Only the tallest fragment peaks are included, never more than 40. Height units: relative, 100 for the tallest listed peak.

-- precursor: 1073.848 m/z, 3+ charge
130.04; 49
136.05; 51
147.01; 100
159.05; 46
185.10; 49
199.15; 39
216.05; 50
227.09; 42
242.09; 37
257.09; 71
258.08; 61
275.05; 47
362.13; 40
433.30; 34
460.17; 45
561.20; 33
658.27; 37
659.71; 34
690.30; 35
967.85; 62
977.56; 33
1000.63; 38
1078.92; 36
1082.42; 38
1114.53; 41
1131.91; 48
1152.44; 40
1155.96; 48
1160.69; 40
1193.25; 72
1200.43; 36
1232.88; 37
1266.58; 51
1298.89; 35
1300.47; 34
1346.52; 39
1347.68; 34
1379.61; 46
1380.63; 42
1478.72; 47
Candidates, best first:
* AIGAGELSPRDQALVTDM[Oxidation]WENLFQQASQQ (strong)
Modified residues: oxidation on M18
Calculated monoisotopic mass: 3218.5302 Da
Share of listed intensity explained: 40%
Backbone bonds with an ion: 11 of 28
Residues the ladder does not order: A1-I2, A4-A13, T16-E20, N21-Q24
Fragment ions: [(147.01, "y1"), (159.05, "Imm-W"), (185.10, "b2"), (242.09, "b3"), (257.09, "y2-H2O"), (275.05, "y2"), (362.13, "y3"), (433.30, "y4"), (561.20, "y5"), (690.30, "b14^2+"), (1078.92, "b20^2+"), (1266.58, "b13"), (1379.61, "b14"), (1380.63, "b14 M+1"), (1478.72, "b15")]

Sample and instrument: Proteolytic enzyme: trypsin. MS2 spectra: HCD, acquired on Orbitrap Fusion. Fragment masses are of low resolution, good to about 0.5 m/z.